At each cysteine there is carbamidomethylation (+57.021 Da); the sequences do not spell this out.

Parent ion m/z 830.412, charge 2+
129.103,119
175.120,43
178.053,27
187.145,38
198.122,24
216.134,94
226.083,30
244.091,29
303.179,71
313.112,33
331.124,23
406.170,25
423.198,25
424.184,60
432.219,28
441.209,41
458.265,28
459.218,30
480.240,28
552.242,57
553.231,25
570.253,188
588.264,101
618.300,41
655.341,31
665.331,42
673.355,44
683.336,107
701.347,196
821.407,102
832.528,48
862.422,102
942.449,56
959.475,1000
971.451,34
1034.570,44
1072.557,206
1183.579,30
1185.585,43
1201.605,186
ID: ENSKELPPFWEQR 99%
Modifications: none
Molecular formula: C75H110N20O23
Cleavages seen: 10 of 12
Protein: Helicase-like transcription factor (HLTF, Q14527)
Protein's organism: Homo sapiens
Observed mass: 1658.809 Da
Order not fixed by the main ion series: E1-N2, P8-F9
Fragment annotation: 175.12 (y1), 198.12 (internal SK-H2O), 216.13 (internal SK), 226.08 (b2-H2O), 244.09 (b2), 303.18 (y2), 313.11 (b3-H2O), 331.12 (b3), 423.20 (y6-NH3++), 432.22 (y3), 441.21 (b4-H2O), 458.27 (internal SKEL), 459.22 (b4), 480.24 (y7++), 570.25 (b5-H2O), 588.26 (b5), 618.30 (y4), 673.36 (a6), 683.34 (b6-H2O), 701.35 (b6), 821.41 (parent-H2O++), 862.42 (y6), 942.45 (y7-NH3), 959.48 (y7), 1072.56 (y8), 1183.58 (y9-H2O), 1201.61 (y9)

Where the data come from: The sample material stems from Homo sapiens. Proteins were digested with trypsin. Frag. method: HCD.